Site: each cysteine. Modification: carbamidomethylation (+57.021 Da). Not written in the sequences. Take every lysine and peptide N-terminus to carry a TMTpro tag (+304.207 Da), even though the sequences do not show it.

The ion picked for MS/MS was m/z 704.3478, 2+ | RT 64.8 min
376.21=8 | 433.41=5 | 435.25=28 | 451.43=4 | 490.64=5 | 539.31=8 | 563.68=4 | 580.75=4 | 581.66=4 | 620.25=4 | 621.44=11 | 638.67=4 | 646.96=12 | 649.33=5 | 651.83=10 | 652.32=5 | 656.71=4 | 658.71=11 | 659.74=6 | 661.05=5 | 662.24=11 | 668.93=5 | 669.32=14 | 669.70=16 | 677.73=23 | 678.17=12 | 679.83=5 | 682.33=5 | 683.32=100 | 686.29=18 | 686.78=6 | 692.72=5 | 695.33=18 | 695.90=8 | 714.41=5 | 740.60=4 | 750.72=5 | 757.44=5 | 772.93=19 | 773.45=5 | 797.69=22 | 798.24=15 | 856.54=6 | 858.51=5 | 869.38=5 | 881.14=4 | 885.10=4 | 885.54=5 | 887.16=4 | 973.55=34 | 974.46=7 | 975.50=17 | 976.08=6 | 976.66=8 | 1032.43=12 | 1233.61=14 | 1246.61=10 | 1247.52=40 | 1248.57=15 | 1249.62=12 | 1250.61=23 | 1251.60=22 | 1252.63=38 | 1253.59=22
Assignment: AYFATDMER
Probability correct: 0.99
Also possible: none
PTMs: only the fixed ones; Precursor error: -1.0 ppm; Bonds covered: 7 of 8; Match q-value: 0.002; Measured neutral mass: 1406.681 Da; Residues the ladder does not order: M7-E8
Assignments:
b(1)+: 376.21
y(3)+: 435.25
b(2)+: 539.31
b(3)+: 686.29
p-H2O++: 695.33
b(4)+: 757.44
b(5)+: 858.51
y(7)+: 869.38
b(6)+: 973.55
b(6)+ isotope: 974.46
y(8)+: 1032.43
b(8)+: 1233.61

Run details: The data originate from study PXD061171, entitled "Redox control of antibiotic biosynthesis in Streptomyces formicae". Source species: Streptomyces formicae. The sample: material: whole-cell biomass; medium: SFM agar; time: 5 days growth. Protease: trypsin. Recorded with CID fragmentation (instrument: Orbitrap Eclipse). Fragment tolerance: 0.5 m/z.